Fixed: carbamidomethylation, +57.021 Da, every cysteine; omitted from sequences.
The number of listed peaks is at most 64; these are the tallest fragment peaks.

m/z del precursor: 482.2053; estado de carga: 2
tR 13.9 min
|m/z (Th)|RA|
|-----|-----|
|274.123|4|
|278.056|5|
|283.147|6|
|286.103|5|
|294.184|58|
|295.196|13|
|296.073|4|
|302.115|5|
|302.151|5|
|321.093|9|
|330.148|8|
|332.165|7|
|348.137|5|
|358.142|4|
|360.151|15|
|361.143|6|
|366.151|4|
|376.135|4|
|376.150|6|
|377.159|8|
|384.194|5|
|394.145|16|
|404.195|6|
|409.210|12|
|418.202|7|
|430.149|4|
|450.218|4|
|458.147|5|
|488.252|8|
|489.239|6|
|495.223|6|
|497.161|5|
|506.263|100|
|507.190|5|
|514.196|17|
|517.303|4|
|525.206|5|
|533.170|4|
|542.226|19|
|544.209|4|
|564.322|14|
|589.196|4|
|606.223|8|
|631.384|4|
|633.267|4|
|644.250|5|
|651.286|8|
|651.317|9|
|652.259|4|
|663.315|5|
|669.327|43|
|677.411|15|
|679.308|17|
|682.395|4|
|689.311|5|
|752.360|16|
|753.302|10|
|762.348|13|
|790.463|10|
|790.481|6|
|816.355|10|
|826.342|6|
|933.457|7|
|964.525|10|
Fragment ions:
294.184,y2
376.150,int YPD
394.145,b3-CH4SO
409.210,y3
430.149,a3
458.147,b3
488.252,y4-H2O
489.239,y4-NH3
506.263,y4
606.223,b5-CH4SO
651.317,y5-H2O
669.327,y5
752.360,y6-CH4SO
816.355,y6
Sequence: M(ox)M(ox)YPDFK
ID confidence: 0.99
Other possibilities: none
Mods: oxidation on M1 and oxidation on M2
Mass error: +8.6 ppm
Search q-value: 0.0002
Residues whose order the peaks leave open: F6-K7

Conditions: Protein cleavage by trypsin. Acquisition was done on timsTOF Pro.